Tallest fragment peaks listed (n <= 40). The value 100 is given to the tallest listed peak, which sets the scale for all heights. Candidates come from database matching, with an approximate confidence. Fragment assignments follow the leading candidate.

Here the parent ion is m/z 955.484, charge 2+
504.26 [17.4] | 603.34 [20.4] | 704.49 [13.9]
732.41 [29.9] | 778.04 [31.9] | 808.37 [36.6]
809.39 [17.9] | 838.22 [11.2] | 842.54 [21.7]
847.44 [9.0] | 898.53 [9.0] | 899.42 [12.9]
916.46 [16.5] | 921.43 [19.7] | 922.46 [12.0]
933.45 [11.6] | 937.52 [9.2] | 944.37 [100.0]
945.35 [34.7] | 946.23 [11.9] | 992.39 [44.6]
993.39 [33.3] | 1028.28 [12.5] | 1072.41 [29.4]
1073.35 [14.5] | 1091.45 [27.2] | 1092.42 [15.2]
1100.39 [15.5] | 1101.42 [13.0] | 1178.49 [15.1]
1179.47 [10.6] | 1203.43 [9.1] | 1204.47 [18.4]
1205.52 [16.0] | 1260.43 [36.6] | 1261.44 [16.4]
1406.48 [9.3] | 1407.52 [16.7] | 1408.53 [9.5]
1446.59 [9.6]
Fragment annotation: y4 (504.26) | y5 (603.34) | y6 (732.41) | y7 (847.44) | y8 (944.37) | y9 (1072.41) | y10 (1203.43) | y11 (1260.43) | y12 (1407.52) | y12^2+ (704.49) | y13^2+ (778.04) | y14^2+ (842.54) | b7 (838.22) | b10 (1178.49) | b12 (1406.48) | y8 isotope (945.35) | y9 isotope (1073.35) | b10 isotope (1179.47) | y11 isotope (1261.44) | y12 isotope (1408.53)
Candidates:
* ILEFFGMKPDEVPTMR [99%]
Chemical formula: C87H136N20O24S2; Monoisotopic mass: 1908.9478 Da; Backbone bonds with an ion: 11 of 15; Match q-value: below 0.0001; Protein: Protein disulfide-isomerase (BEMITA_LOCUS9406, A0A9P0AFJ2); Protein's organism: Bemisia tabaci; Observed mass: 1908.953 Da; Residues whose order the peaks leave open: P13-R16

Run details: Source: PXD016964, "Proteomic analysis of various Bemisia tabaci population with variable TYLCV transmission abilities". The material is from Bemisia tabaci. Experimental condition: material: whole adult insects; medium: cotton seedlings. Proteins were proteolysed with trypsin. Spectrometer: LTQ Orbitrap Velos. Fragments were measured at unit resolution, so match them within 0.5 m/z.